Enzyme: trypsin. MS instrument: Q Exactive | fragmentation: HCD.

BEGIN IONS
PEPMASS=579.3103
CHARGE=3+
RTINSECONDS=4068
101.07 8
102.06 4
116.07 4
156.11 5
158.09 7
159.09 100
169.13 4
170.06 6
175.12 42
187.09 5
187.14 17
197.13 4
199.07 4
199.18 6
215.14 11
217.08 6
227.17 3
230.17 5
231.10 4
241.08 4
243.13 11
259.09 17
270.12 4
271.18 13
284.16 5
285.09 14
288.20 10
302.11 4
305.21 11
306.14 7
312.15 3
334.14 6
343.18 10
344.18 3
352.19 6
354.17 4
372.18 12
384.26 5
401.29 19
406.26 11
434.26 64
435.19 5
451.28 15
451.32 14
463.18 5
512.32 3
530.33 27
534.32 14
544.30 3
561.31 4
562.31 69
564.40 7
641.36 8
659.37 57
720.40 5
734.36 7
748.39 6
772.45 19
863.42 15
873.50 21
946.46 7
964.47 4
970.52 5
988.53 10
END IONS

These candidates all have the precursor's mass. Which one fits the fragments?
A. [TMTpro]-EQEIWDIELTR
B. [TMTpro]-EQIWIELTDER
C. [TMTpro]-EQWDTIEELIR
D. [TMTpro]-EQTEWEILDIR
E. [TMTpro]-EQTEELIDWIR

[TMTpro]-EQWDTIEELIR, listed as C.

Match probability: 0.99
Ion assignments:
101.07	imm Q
102.06	imm E
158.09	y1-NH3
159.09	imm W
175.12	y1
187.14	int. TI-CO
197.13	int. TI-H2O
199.07	int. DT-H2O
199.18	int. LI-CO
215.14	int. TI
217.08	int. DT
227.17	int. LI
231.10	int. EE-CO
241.08	int. EE-H2O
243.13	int. IE
259.09	int. EE
271.18	y2-NH3
288.20	y2
302.11	int. WD
305.21	tag ion
344.18	int. TIE
354.17	int. IEE-H2O
372.18	int. IEE
384.26	y3-NH3
401.29	y3
406.26	a1
434.26	b1
512.32	y4-H2O
530.33	y4
534.32	a2
544.30	b2-H2O
562.31	b2
641.36	y5-H2O
659.37	y5
720.40	a3
748.39	b3
772.45	y6
863.42	b4
873.50	y7
946.46	b5-H2O
964.47	b5
970.52	y8-H2O
988.53	y8